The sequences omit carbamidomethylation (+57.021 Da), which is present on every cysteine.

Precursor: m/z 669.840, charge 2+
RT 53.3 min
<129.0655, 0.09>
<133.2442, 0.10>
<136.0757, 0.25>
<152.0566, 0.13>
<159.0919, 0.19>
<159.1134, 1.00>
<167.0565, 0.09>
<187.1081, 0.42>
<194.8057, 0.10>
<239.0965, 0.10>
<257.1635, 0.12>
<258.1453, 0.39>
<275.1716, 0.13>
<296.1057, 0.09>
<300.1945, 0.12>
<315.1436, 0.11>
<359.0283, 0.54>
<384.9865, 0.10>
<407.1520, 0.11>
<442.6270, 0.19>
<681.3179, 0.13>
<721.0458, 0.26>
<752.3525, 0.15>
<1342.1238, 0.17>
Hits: {"SVLTWAGAYDQK": "highly likely"}
PTMs: none | Elemental formula: C61H91N15O19 | Calculated monoisotopic mass: 1337.6616 Da | Matched intensity: 61% | Bond coverage: 5 of 11 | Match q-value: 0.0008 | Protein match: Peptidase S9 prolyl oligopeptidase catalytic domain-containing protein (HMPREF9195_01366, A0AA87NQJ8) | Position in protein: 161-172
Fragment assignments: 275.1716 y(2), 681.3179 y(6), 752.3525 y(7), 187.1081 b(2), 300.1945 b(3), 257.1635 y(2)-H2O, 258.1453 y(2)-NH3, 159.1134 a(2), 129.0655 internal-AG, 315.1436 internal-WAG, 136.0757 Imm-Y, 159.0919 Imm-W

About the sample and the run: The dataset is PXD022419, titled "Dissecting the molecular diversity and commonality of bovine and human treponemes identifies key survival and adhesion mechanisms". Sample conditions: material: cell pellet. Digestion of the proteins employed trypsin. For these measurements the instrument was Q Exactive.